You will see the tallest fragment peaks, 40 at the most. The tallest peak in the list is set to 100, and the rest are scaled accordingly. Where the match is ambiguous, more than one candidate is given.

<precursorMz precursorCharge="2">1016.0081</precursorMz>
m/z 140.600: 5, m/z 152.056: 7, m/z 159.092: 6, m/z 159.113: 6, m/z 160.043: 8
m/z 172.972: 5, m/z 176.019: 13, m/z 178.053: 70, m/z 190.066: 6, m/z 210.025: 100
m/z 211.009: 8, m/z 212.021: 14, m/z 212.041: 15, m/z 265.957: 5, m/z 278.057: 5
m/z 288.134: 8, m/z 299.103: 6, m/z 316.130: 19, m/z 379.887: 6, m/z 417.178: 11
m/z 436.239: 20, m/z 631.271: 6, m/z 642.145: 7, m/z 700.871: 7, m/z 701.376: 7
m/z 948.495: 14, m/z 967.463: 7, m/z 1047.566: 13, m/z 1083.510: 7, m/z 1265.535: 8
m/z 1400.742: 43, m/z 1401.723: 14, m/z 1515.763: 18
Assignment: WETVDPQQVEAQAITTSK - probable, 90%
Modified residues: none; Chemical formula: C88H139N23O32; Calculated monoisotopic mass: 2029.9956 Da; Precursor error: +3.0 ppm; Bonds covered: 7 of 17; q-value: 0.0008; Species: Drosophila melanogaster; Neutral mass: 2030.002 Da; Order not fixed by the main ion series: W1-E2, P6-Q8, E10-I14, T15-K18
Matched peaks: y4 436.24, y9 948.50, y10 1047.57, y13 1400.74, y13²⁺ 700.87, y14 1515.76, b2 316.13, b3 417.18, b5 631.27, b9 1083.51, a2 288.13, Imm-W 159.09, y13²⁺ 13C 701.38

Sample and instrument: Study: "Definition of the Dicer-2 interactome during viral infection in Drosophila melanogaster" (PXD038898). The sample under study is from Drosophila melanogaster. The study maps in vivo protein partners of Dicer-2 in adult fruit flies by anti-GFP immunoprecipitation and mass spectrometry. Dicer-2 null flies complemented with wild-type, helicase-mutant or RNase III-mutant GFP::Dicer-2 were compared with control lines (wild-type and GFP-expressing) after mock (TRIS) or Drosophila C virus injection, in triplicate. Digested with trypsin. The measurements were made on Q Exactive.